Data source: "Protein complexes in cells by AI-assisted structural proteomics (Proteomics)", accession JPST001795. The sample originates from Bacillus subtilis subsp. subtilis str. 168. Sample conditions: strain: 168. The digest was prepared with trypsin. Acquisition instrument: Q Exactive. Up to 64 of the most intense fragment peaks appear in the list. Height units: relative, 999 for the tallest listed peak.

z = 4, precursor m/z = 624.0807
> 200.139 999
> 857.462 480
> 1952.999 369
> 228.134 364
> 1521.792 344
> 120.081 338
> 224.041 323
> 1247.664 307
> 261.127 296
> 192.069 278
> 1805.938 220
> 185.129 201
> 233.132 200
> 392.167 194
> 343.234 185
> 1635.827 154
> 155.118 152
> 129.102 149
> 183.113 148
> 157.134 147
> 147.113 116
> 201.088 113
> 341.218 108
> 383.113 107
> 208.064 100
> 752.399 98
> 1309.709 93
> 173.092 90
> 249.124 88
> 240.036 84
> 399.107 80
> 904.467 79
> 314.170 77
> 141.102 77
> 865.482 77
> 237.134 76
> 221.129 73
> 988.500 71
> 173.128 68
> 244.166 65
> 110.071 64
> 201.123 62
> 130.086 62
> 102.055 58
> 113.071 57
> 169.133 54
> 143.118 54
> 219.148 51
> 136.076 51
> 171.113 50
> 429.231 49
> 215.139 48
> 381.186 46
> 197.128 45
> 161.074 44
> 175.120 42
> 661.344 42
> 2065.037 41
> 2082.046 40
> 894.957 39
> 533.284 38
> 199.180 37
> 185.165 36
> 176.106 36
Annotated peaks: 147.113 y1 +K; 343.234 y3 +PV; 752.399 y7; 865.482 y8 +I; 1309.709 y12; 1521.792 y14 +PD; 1635.827 y15 +N; 1805.938 y17 +GL; 1952.999 y18 +F; 2082.046 y19 +E; 228.134 b2 +NI; 341.218 b3 +L; 129.102 y1-H2O; 130.086 y1-NH3; 894.957 y17-NH3++; 2065.037 y19-NH3; 200.139 a2; 143.118 int GL-CO; 157.134 int LA-CO; 169.133 int PV-CO; 171.113 int GL; 173.092 int AE-CO; 185.129 int LA; 197.128 int PV; 201.088 int AE; 314.170 int LAE; 102.055 immonium E; 110.071 immonium H; 120.081 immonium F
Peptide call: NILAEFGLNPDHGHIINGHTPVK, probability 99%
Mods: none
Calculated mass: 2492.2924 Da
Precursor mass error: +0.5 ppm
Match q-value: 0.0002
Order not shown by the fragments: N1-I2, G7-L8, P10-D11, H12-I15, N17-T20, P21-V22